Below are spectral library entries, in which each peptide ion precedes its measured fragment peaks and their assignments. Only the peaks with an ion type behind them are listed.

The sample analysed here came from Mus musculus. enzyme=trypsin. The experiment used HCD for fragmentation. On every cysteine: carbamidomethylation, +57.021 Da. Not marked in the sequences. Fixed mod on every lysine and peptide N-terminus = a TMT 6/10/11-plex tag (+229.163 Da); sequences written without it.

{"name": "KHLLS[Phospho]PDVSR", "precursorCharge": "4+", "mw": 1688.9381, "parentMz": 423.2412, "data": [[110.0716, 16, "immonium H"], [158.0924, 7, "y1-NH3"], [175.1189, 17, "y1"], [187.1075, 4, "internal-VS"], [230.1698, 9, "cleaved tag"], [242.1671, 7, "b2(3+)"], [245.1245, 9, "y2-NH3"], [262.1509, 23, "y2"], [294.2175, 15, "b1(2+)"], [361.2191, 32, "y3"], [362.7467, 100, "b2(2+)"], [419.2888, 35, "b3(2+)"], [475.8319, 4, "b4(2+)"], [476.2461, 26, "y4"], [510.3421, 33, "b5-H3PO4(2+)"], [573.2979, 9, "y5"], [587.4277, 5, "b1"], [616.3815, 7, "b7-H3PO4(2+)"], [642.3189, 6, "y6-H3PO4"]]}
Match confidence: 99%

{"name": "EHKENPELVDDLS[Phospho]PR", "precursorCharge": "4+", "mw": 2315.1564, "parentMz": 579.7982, "data": [[102.0553, 10, "immonium E"], [110.0716, 20, "immonium H"], [175.1189, 25, "y1"], [227.1024, 23, "internal-PE"], [230.1701, 30, "cleaved tag"], [248.6392, 15, "b2(2+)"], [272.1714, 82, "y2"], [328.1954, 13, "b4(3+)"], [341.1929, 9, "y3-H3PO4"], [359.2124, 9, "b1"], [366.2096, 45, "b5(3+)"], [366.5440, 47, "b5(3+) iso1"], [398.5602, 15, "b6(3+)"], [398.8951, 20, "b6(3+) iso1"], [427.2682, 22, "b3(2+)"], [454.2763, 34, "y4-H3PO4"], [491.7897, 25, "b4(2+)"], [540.2986, 12, "b5-NH3(2+)"], [548.8109, 100, "b5(2+)"], [569.3031, 24, "y5-H3PO4"], [661.8580, 55, "b7(2+)"], [684.3306, 47, "y6-H3PO4"], [783.3973, 28, "y7-H3PO4"], [896.4799, 13, "y8-H3PO4"], [897.4838, 13, "y8-H3PO4 iso1"]]}
Match confidence: 99%